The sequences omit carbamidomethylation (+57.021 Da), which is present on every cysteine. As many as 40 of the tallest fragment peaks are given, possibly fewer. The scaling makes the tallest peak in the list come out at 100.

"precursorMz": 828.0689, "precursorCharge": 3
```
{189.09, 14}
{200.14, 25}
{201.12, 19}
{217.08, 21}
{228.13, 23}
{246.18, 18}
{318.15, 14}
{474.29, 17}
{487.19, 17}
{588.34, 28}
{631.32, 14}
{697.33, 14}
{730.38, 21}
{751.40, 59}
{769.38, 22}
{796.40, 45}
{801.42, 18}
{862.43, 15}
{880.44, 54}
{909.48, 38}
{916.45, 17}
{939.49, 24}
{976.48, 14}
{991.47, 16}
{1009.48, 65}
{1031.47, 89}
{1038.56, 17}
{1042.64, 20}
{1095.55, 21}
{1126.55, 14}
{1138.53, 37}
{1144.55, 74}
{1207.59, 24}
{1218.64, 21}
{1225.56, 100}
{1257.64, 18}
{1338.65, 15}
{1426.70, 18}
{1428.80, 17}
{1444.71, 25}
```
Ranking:
1. MKVEELADDLLSEEEYNDLVK, probability 99%
PTMs: none
Chemical formula: C107H172N24O41S
Monoisotopic mass: 2481.1833 Da
Error: +0.7 ppm
Bond coverage: 13 of 20
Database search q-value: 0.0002
Precursor neutral mass: 2481.185 Da
Annotation:
mz,ion
1225.56,y10
1031.47,b9
1144.55,b10
1009.48,y8
751.40,y6
880.44,y7
1138.53,y9
588.34,y5
217.08,internal SE
730.38,b6
201.12,internal LS
801.42,b7
246.18,y2
1257.64,b11
916.45,b8
474.29,y4
991.47,y8-H2O
1338.65,y11
862.43,y7-H2O
189.09,internal SE-CO
1126.55,b10-H2O

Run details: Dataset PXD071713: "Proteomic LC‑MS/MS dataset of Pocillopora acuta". The sample originates from Pocillopora acuta. The sample: material: whole larvae (pool of 10); time: planula larva. Enzymatic digestion was performed using trypsin. Spectra were recorded on Q Exactive HF using HCD fragmentation.